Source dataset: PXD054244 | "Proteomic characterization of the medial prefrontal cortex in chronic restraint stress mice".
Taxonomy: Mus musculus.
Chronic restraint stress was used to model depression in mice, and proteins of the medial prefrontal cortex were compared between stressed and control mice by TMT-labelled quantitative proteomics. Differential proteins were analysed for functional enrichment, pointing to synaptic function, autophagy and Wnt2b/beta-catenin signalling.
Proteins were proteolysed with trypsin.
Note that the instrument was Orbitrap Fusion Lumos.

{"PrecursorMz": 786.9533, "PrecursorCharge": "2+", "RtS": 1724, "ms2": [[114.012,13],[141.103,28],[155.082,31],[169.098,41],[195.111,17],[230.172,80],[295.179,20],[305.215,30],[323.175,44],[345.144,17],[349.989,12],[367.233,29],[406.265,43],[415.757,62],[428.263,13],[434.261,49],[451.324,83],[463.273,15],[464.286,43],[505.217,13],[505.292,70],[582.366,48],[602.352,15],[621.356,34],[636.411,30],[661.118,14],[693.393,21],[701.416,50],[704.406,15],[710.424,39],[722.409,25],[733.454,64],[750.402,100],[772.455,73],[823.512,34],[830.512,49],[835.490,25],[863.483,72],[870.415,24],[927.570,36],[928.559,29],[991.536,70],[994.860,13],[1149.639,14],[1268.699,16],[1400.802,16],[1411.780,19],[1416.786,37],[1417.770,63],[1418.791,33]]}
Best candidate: [TMTpro]-TSQEIQMK[TMTpro] (confidence 50%); else [TMTpro]-TSQELQMK[TMTpro] (confidence 50%)
The I/L forms fit the peaks equally well.
Measured neutral mass: 1571.892 Da
Fragment assignments under the best match: 451.324 y1; 582.366 y2; 710.424 y3; 823.512 y4; 406.265 b1; 621.356 b3; 750.402 b4; 863.483 b5; 991.536 b6; 693.393 y3-NH3; 1149.639 y7-H2O; 722.409 a4; 835.490 a5; 345.144 int SQE; 305.215 cleaved tag